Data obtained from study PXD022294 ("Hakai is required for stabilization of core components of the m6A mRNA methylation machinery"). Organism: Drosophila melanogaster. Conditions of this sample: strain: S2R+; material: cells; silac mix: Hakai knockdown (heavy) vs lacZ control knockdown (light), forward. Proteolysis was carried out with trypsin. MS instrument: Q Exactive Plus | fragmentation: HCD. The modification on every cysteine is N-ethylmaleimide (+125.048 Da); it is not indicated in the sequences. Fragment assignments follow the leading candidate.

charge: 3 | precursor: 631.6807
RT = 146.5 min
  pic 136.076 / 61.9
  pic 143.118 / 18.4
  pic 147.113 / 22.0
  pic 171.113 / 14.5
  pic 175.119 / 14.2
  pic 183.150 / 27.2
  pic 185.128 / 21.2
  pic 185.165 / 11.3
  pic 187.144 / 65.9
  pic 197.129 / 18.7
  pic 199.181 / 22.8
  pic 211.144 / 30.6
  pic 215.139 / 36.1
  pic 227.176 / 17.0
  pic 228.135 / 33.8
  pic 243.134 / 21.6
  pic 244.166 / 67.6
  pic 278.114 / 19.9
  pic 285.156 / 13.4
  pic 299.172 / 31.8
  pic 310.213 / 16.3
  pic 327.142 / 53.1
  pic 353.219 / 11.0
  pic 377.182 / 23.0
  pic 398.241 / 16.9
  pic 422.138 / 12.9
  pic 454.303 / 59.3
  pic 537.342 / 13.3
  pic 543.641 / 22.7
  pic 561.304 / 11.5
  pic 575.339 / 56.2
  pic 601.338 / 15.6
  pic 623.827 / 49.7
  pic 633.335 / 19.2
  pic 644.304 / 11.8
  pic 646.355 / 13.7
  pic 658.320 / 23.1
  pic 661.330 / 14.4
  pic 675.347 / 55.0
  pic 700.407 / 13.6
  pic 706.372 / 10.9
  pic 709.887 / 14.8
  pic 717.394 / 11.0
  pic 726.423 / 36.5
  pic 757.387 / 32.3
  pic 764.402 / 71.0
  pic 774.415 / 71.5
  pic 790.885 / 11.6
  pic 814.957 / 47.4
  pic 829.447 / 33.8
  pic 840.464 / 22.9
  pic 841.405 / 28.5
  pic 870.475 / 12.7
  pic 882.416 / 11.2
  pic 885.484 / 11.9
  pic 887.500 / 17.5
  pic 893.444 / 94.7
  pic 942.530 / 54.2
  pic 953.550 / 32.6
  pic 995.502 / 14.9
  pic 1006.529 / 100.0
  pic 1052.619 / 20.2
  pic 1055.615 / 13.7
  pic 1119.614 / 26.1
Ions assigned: 136.076 -> imm(Y); 143.118 -> internal-AV-28; 147.113 -> y1; 171.113 -> internal-AV; 183.150 -> internal-PL-28; 199.181 -> internal-LL-28; 211.144 -> internal-PL; 215.139 -> internal-LE-28; 227.176 -> internal-LL; 228.135 -> b2; 243.134 -> internal-LE; 244.166 -> y2; 278.114 -> internal-YN; 285.156 -> internal-NAV; 299.172 -> b3; 377.182 -> internal-VYN; 398.241 -> b4; 454.303 -> y4; 537.342 -> y5-64; 561.304 -> b5; 601.338 -> y5; 658.320 -> b6-17; 675.347 -> b6; 700.407 -> y6-64; 757.387 -> b7-17; 764.402 -> y6; 774.415 -> b7; 829.447 -> y7-64; 870.475 -> b8-17; 887.500 -> b8; 893.444 -> y7; 942.530 -> y8-64; 1006.529 -> y8; 1055.615 -> y9-64; 1119.614 -> y9
Best candidate: INAVYNVLLEYM[Oxidation]PLPK, 99%
Modified residues: oxidation on M12 | Elemental formula: C89H141N19O24S | Precursor error: +4.5 ppm | Share of listed intensity explained: 64% | Bonds covered: 13 of 15 | From protein: Apoptosis inhibitor 5 homolog (cass, Q9V431) | Residues: 314-329 | Residues whose order the peaks leave open: I1-N2, P13-L14